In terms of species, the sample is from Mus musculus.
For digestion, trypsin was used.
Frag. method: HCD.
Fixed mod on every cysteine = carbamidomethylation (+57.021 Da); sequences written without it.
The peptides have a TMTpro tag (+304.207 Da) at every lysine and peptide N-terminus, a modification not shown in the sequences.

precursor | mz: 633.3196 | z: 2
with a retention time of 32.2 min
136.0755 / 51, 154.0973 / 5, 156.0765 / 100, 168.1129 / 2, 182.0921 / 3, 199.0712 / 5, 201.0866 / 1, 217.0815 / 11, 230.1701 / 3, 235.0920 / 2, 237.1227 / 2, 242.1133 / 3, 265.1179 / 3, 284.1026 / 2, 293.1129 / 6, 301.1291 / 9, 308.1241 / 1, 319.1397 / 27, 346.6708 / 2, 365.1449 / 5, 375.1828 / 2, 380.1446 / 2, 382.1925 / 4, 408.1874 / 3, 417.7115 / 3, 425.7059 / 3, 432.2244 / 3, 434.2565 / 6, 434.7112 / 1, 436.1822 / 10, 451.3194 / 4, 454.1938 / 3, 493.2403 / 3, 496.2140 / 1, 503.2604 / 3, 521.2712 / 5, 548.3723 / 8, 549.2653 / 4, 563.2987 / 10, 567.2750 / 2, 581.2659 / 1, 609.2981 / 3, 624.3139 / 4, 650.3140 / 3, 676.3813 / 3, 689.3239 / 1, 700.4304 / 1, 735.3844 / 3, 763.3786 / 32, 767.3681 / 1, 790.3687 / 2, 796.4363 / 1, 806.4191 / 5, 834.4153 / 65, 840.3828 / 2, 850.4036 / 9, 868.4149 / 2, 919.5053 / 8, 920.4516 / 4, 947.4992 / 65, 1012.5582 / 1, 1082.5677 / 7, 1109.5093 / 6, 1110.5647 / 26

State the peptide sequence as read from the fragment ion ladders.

At charge 2+, a precursor m/z of 633.3196 gives a neutral mass of 1264.625 Da.

The y ions, taken from the C-terminus, build up from water plus a proton (19.018):
y1 156.0765: +137.0587 = H
y2 319.1397: +163.0632 = Y
y3 432.2244: +113.0847 = L/I
y4 503.2604: +71.0360 = A
Step from the final y ion to the whole peptide (MH+): 762.37 = a gap, not read here

Starting from a proton (1.007), the b series reads from the N-terminus:
b1 434.2565: +433.2492 = E with the terminal +304.21
b2 563.2987: +129.0422 = E
b4 763.3786: +200.0799 = a gap that may be A + E (this step gives no order)
b5 834.4153: +71.0367 = A
b6 947.4992: +113.0839 = L/I
b7 1110.5647: +163.0655 = Y
What remains between the final b ion and the whole peptide (MH+, less water)? 137.06 = H

Sequence with mass gaps: EE<200.0799>ALYH. Any L could be I.

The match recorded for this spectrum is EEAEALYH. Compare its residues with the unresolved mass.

Gap 200.0799 -> AE (200.080)
Whole peptide: calculated 1264.626 Da, measured 1264.625.

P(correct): 99%
Fragment ions: y1 (156.0765) | b6 (947.4992) | b5 (834.4153) | immonium Y (136.0755) | b4 (763.3786) | y2 (319.1397) | b7 (1110.5647) | b2 (563.2987) | y2-H2O (301.1291) | a6 (919.5053) | a7 (1082.5677) | b1 (434.2565) | a5 (806.4191) | parent-H2O(2+) (624.3139) | y3 (432.2244) | y4 (503.2604) | a4 (735.3844) | internal EA (201.0866)